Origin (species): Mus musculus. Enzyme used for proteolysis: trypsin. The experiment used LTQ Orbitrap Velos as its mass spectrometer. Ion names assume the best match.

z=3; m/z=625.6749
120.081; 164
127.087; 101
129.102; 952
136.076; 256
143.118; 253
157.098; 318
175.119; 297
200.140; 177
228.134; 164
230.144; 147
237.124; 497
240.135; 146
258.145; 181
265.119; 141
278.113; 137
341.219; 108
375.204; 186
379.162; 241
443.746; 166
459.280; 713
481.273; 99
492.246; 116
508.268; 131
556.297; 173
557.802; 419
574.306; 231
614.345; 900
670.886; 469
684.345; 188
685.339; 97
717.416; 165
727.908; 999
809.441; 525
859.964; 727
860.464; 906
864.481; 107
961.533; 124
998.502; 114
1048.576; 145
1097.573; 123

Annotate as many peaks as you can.
175.119 is y1 +R; 459.280 is y3 +QR; 230.144 is y3^2; 574.306 is y4 +N(deam); 443.746 is y7^2 +ALQ; 508.268 is y8^2 +E; 557.802 is y9^2 +V; 614.345 is y10^2 +I; 670.886 is y11^2 +I; 727.908 is y12^2 +N; 809.441 is y13^2 +Y; 859.964 is y14^2 +T; 157.098 is b2 +GV; 258.145 is b3 +T; 556.297 is y4-H2O; 685.339 is y5-NH3; 998.502 is y8-NH3; 1097.573 is y9-NH3; 240.135 is b3-H2O; 129.102 is a2; 200.140 is int NI-CO; 228.134 is int NI; 237.124 is int TY-CO; 265.119 is int TY; 278.113 is int YN; 341.219 is int NII; 379.162 is int TYN; 492.246 is int TYNI; 136.076 is immonium Y; 860.464 is y14^2 isotope

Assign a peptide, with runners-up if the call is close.
GVTYNIIVEALQN(deam)QRR, probability 98%

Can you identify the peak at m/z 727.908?
It is y12^2 at m/z 727.908: the last 12 residues (NIIVEALQNQRR), charge 2+.